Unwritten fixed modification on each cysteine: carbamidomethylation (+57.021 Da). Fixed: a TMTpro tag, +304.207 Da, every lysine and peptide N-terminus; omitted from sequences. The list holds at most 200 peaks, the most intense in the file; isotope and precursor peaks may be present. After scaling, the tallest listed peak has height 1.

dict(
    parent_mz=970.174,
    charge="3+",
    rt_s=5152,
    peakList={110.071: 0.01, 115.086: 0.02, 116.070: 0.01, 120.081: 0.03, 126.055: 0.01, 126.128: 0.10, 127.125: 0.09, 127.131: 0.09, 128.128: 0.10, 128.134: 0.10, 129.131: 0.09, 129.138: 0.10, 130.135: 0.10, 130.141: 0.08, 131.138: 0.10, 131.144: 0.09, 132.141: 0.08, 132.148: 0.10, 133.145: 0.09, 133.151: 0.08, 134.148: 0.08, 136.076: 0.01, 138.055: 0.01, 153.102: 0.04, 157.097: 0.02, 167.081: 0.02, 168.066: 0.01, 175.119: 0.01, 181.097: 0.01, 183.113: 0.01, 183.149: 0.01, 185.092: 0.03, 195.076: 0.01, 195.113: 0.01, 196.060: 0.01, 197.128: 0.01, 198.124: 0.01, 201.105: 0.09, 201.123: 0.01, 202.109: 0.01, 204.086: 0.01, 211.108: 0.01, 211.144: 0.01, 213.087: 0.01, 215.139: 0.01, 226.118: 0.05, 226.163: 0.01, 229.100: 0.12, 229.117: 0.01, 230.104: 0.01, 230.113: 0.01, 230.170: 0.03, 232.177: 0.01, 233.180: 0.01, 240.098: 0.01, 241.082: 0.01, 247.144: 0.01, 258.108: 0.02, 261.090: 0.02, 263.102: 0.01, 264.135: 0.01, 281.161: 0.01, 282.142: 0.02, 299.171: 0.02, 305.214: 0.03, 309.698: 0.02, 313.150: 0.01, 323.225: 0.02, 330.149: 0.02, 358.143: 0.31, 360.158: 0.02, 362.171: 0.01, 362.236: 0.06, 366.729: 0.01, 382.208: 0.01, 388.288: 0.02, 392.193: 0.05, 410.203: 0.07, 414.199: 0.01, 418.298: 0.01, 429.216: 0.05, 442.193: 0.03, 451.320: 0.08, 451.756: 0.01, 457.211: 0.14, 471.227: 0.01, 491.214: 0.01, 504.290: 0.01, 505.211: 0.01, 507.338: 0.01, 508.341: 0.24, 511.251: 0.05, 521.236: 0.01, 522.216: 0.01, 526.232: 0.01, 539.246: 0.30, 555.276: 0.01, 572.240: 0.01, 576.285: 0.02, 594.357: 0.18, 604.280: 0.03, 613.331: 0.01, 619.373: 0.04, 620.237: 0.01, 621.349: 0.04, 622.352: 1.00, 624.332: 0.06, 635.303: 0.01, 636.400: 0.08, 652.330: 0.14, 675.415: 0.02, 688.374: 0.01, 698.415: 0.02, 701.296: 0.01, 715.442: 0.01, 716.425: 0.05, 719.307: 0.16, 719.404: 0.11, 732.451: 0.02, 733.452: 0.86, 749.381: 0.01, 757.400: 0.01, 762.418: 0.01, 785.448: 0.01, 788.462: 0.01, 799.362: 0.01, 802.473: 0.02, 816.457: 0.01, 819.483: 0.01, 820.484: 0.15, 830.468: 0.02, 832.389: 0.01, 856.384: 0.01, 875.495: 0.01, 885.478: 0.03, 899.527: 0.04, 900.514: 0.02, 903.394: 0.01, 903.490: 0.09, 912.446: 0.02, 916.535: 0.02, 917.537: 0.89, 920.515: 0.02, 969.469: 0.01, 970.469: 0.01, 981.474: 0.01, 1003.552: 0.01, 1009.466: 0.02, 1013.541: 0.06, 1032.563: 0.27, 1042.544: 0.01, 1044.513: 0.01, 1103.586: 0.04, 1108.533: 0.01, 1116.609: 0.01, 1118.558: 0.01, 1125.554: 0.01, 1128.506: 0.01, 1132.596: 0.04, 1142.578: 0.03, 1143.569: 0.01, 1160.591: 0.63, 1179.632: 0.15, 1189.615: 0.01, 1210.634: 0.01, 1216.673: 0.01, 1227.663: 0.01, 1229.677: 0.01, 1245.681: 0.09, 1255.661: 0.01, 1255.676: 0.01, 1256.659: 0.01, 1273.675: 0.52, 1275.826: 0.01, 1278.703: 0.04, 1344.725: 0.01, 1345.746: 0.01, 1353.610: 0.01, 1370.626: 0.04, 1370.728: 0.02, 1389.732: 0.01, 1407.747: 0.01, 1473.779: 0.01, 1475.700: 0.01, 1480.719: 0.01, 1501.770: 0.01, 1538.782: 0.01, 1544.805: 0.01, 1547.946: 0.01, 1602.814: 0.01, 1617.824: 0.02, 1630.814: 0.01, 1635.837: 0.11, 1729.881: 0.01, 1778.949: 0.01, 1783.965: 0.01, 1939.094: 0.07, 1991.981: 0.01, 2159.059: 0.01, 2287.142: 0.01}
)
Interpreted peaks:
- y(1) +K, 451.32
- y(1)^2+, 226.16
- y(2) +G, 508.34
- y(3) +Q, 636.40
- y(4) +P, 733.45
- y(5) +S, 820.48
- y(6) +P, 917.54
- y(7) +D, 1032.56
- y(8) +F, 1179.63
- y(9) +V, 1278.70
- y(10) +E, 1407.75
- y(11) +M, 1538.78
- y(12) +P, 1635.84
- y(18), 2287.14
- b(1) +G, 362.24
- b(3) +PY, 622.35
- b(4) +P, 719.40
- b(5) +P, 816.46
- b(6) +S, 903.49
- b(8) +QE, 1160.59
- b(9) +I, 1273.68
- b(10) +P, 1370.73
- b(11) +M, 1501.77
- b(12) +E, 1630.81
- b(13) +V, 1729.88
- b(15) +FD, 1991.98
- y(3)-NH3, 619.37
- y(4)-H2O, 715.44
- y(4)-NH3, 716.43
- y(5)-H2O, 802.47
- y(6)-H2O, 899.53
- y(6)-NH3, 900.51
- y(10)-H2O, 1389.73
- y(12)-H2O, 1617.82
- b(6)-H2O, 885.48
- b(7)-H2O, 1013.54
- b(8)-H2O, 1142.58
- b(9)-H2O, 1255.66
- b(9)-NH3, 1256.66
- a(3), 594.36
- a(5), 788.46
- a(6), 875.50
- a(8), 1132.60
- a(9), 1245.68
- a(11), 1473.78
- a(12), 1602.81
- int PS-CO, 157.10
- int PS-H2O, 167.08
- int IP-CO, 183.15
- int PS, 185.09
- int PP, 195.11
- int PQ-CO, 198.12
- int PM-CO, 201.11
- int EV-CO, 201.12
- int EV-H2O, 211.11
- int IP, 211.14
- int DP, 213.09
- int PQ, 226.12
- int PM, 229.10
- int EV, 229.12
- int QE-CO, 230.11
- int QE-H2O, 240.10
- int VF, 247.14
- int QE, 258.11
- int ME, 261.09
- int FD, 263.10
- int PPS-H2O, 264.14
- int PPS, 282.14
- int PSQ, 313.15
- int PME, 358.14
- int MEV, 360.16
- int VFD, 362.17
- int PPSQ, 410.20
- int PSQE, 442.19
- int PMEV, 457.21
- int EIPM, 471.23
- int EVFD, 491.21
- int PPSQE, 539.25
- int PSQEI, 555.28
- int PMEVF, 604.28
- int PPSQEI, 652.33
- int PMEVFD, 719.31
- F immonium, 120.08
- Y immonium, 136.08
- intact tag, 305.21
- reporter ion, 126.13
- reporter ion, 127.13
- reporter ion, 127.13
- reporter ion, 128.13
- reporter ion, 128.13
- reporter ion, 129.13
- reporter ion, 129.14
- reporter ion, 130.14
- reporter ion, 130.14
- reporter ion, 131.14
- reporter ion, 131.14
- reporter ion, 132.14
- reporter ion, 132.15
- reporter ion, 133.15
- reporter ion, 133.15
- reporter ion, 134.15
- int PM-CO M+1, 202.11
- int PM M+1, 230.10
Peptide: GPYPPSQEIPMEVFDPSPQGK
Confidence in the match: confident
Calculated monoisotopic mass: 2907.4974 Da
Matched intensity: 88%
Bond coverage: 18 of 20
Observed mass: 2907.500 Da
Order not fixed by the main ion series: P2-Y3, Q7-E8

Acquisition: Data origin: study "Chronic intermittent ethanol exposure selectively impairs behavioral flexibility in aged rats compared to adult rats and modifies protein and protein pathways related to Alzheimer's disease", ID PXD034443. Organism(s): Rattus norvegicus. Recorded for this sample: material: hippocampus; time: young adult (8 weeks old at start); tmt mix: ethanol gavage and water gavage rats; fraction: 22. Digestion enzyme: trypsin. Measurements were performed with Q Exactive HF as the instrument.